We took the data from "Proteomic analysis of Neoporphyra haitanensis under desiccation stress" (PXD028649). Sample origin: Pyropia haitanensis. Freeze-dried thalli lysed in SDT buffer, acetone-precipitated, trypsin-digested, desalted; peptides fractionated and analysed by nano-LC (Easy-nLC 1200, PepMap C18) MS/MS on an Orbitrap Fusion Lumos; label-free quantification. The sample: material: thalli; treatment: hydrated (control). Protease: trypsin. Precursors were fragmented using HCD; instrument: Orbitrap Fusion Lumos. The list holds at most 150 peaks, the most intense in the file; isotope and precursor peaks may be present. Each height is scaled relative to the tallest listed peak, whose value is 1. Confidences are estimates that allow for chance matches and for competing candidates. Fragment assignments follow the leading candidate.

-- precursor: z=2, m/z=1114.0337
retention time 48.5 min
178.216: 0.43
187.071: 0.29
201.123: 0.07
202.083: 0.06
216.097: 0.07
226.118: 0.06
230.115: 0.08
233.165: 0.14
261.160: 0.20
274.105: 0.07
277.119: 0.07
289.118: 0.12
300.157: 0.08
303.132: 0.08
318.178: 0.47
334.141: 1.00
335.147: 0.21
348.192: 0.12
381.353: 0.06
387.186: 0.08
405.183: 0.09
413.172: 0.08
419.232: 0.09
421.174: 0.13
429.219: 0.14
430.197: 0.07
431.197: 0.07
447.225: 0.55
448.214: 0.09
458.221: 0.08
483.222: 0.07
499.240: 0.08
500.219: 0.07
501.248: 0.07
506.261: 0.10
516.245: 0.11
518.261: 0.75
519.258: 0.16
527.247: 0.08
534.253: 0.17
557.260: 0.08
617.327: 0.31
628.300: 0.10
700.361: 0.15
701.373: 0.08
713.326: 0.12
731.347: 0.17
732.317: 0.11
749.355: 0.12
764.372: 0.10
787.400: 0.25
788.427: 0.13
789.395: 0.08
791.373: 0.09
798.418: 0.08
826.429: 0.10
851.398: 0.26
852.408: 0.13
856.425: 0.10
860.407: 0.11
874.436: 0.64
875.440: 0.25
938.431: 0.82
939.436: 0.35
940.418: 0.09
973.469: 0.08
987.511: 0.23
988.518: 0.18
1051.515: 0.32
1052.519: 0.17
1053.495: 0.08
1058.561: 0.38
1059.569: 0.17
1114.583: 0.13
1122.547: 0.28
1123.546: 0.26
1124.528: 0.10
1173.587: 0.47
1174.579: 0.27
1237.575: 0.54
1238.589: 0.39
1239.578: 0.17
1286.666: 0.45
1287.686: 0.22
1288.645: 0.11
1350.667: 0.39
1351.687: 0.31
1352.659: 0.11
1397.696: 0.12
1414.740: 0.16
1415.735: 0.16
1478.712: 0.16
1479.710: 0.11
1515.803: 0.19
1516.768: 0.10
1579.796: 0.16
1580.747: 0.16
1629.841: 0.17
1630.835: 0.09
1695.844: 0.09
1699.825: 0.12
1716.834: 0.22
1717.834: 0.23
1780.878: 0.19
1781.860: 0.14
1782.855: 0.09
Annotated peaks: [(261.160, "y2 +NK"), (318.178, "y3 +G"), (518.261, "y5 +AE"), (617.327, "y6 +V"), (764.372, "y7 +M[+15.9949]"), (851.398, "y8 +S"), (938.431, "y9 +S"), (1051.515, "y10 +L"), (1122.547, "y11 +A"), (1237.575, "y12 +D"), (1350.667, "y13 +L"), (1478.712, "y14 +Q"), (1579.796, "y15 +T"), (187.071, "b2 +GE"), (334.141, "b3 +F"), (447.225, "b4 +L"), (534.253, "b5 +S"), (749.355, "b7 +NT"), (1780.878, "b17"), (430.197, "y4-NH3"), (700.361, "y7-CH4SO"), (787.400, "y8-CH4SO"), (874.436, "y9-CH4SO"), (987.511, "y10-CH4SO"), (1173.587, "y12-CH4SO"), (1286.666, "y13-CH4SO"), (429.219, "b4-H2O"), (516.245, "b5-H2O"), (731.347, "b7-H2O"), (732.317, "b7-NH3"), (973.469, "b9-NH3"), (419.232, "a4"), (506.261, "a5"), (201.123, "int. LS"), (202.083, "int. SN"), (216.097, "int. NT"), (230.115, "int. TQ"), (277.119, "int. EF"), (300.157, "int. LDA"), (303.132, "int. SNT"), (348.192, "int. FLS"), (405.183, "int. SM[+15.9949]VA"), (421.174, "int. SSM[+15.9949]V"), (335.147, "b3 M+1"), (852.408, "y8 M+1"), (875.440, "y9-CH4SO M+1"), (939.436, "y9 M+1"), (988.518, "y10-CH4SO M+1"), (1052.519, "y10 M+1"), (1123.546, "y11 M+1"), (1238.589, "y12 M+1"), (1479.710, "y14 M+1")]
Rank 1: GEFLSNTQLDALSSM[+15.9949]VAEGNK
Confidence in the match: secure, 99%
Lower-ranked matches: none found
Calculated monoisotopic mass: 2226.0474 Da; Precursor mass error: +2.4 ppm; Backbone bonds with an ion: 18 of 20; Measured neutral mass: 2226.053 Da